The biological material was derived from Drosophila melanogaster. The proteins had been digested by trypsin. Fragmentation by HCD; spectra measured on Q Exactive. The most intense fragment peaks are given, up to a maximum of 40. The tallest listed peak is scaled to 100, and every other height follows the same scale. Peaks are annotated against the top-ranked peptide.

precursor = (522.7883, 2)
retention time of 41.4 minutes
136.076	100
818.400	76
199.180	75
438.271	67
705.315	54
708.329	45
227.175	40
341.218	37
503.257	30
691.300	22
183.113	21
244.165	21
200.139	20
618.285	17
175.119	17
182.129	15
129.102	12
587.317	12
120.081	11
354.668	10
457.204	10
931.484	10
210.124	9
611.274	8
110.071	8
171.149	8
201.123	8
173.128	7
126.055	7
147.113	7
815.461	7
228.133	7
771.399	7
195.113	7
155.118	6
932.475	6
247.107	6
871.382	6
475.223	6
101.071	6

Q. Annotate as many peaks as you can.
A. imm Q (101.071), y(1) (175.119), a(2) (199.180), b(2) (227.175), y(4) (503.257), y(5) (618.285), y(6) (705.315), y(7) (818.400), y(8) (931.484)

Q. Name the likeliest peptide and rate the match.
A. LLLSDAQER
Estimated confidence: 0.99
Other candidates: n/a